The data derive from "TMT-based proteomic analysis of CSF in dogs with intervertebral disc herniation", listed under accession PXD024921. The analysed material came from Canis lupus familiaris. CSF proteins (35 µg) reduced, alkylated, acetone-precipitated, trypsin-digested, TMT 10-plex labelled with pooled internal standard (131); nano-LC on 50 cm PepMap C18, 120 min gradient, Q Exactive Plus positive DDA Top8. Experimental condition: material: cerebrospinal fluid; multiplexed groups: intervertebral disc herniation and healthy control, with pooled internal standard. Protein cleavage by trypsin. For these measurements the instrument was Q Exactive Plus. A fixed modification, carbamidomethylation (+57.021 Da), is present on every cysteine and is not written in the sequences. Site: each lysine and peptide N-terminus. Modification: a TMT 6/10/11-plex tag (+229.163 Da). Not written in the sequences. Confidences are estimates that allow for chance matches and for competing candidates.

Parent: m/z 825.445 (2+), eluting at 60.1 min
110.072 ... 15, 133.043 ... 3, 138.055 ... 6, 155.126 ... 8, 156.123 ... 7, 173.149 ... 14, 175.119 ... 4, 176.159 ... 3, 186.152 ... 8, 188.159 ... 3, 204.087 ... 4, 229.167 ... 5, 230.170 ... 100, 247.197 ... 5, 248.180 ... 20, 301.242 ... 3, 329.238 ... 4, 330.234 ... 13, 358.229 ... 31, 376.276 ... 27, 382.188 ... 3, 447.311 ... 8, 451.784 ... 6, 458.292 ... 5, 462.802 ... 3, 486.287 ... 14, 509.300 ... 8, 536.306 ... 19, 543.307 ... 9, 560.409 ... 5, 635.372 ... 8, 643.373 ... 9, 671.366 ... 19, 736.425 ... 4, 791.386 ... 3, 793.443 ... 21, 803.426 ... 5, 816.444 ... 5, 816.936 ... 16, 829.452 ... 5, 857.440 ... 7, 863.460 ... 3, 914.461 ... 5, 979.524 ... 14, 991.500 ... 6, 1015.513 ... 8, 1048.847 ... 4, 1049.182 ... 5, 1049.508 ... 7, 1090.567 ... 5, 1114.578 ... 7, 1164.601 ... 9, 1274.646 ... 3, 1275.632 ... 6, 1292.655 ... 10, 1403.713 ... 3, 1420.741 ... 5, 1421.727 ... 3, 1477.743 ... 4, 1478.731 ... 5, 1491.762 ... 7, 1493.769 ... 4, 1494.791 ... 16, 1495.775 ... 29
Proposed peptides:
#1 QQGQWGTVCK, high, 99%
Modified residues: only the fixed ones
Calculated mass: 1648.8761 Da
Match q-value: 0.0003
Observed mass: 1648.875 Da
Residues whose order the peaks leave open: none
Interpreted peaks: imm C(cam) = 133.043; intact tag = 230.170; a1 = 330.234; b1 = 358.229; y1 = 376.276; a2 = 458.292; b2 = 486.287; y2 = 536.306; b3 = 543.307; y3 = 635.372; a4 = 643.373; b4 = 671.366; y4 = 736.425; y5 = 793.443; prec-H2O^2+ = 816.444; prec-NH3^2+ = 816.936; a5 = 829.452; b5 = 857.440; b6 = 914.461; y6 = 979.524; b7 = 1015.513; y7-NH3 = 1090.567; b8 = 1114.578; y8 = 1164.601; y9-H2O = 1274.646; y9-NH3 = 1275.632; y9 = 1292.655